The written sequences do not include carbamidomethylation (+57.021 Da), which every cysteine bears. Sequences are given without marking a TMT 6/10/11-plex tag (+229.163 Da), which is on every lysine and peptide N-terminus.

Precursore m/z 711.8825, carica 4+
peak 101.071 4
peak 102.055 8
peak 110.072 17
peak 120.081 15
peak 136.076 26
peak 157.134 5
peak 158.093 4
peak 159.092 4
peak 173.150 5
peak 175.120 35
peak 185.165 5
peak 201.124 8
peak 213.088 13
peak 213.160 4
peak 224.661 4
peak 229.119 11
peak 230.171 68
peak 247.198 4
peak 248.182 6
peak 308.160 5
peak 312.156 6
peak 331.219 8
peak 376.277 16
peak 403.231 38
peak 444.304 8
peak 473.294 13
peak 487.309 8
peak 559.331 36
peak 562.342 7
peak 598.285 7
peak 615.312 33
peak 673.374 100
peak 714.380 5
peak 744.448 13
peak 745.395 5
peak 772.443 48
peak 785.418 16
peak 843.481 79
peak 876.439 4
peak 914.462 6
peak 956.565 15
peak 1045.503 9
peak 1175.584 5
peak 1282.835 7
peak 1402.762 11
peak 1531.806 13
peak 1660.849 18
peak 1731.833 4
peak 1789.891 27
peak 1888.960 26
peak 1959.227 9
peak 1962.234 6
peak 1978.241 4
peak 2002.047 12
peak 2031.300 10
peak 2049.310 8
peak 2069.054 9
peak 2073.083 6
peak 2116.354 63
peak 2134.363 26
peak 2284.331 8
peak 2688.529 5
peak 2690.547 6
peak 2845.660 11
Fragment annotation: 175.12 (y1), 403.23 (y3), 615.31 (y5), 308.16 (y5++), 714.38 (y6), 785.42 (y7), 914.46 (y8), 1045.50 (y9), 1402.76 (y10), 1531.81 (y11), 1660.85 (y12), 1789.89 (y13), 1888.96 (y14), 2002.05 (y15), 2073.08 (y16), 331.22 (b1), 444.30 (b2), 559.33 (b3), 673.37 (b4), 772.44 (b5), 843.48 (b6), 956.57 (b7), 158.09 (y1-NH3), 598.29 (y5-NH3), 744.45 (a5), 185.17 (int IV-CO), 201.12 (int LD-CO), 213.09 (int PD), 213.16 (int IV), 229.12 (int LD), 312.16 (int VPD), 487.31 (int EK), 745.40 (int EEEK), 102.06 (imm. E), 230.17 (whole tag)
Best match: TLDNVAIVEEEKMEAVPDVER
Confidence: 0.99
Modifications: only the fixed ones
Elemental formula: C117[13C]8H208N28[15N]2O42S
Explained intensity: 70%
Bonds covered: 18 of 20
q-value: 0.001
Taxon: Homo sapiens
Precursor neutral mass: 2843.501 Da
Stretches of unproven order: P17-D18, V19-E20

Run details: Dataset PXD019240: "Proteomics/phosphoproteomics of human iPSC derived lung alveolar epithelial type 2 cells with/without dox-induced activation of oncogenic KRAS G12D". Sample: Homo sapiens. Conditions of this sample: strain: iPSC line with NKX2-1 GFP and SFTPC tdTomato reporters; material: iPSC-derived alveolar epithelial type 2 cells; genotype: doxycycline-inducible KRAS G12D in AAVS1; extract: whole proteome; tmt mix: doxycycline vs vehicle. Digestion protease: trypsin. MS instrument: Q Exactive HF-X. Processing: isotope clusters collapsed and converted to charge 1; other peaks left as measured.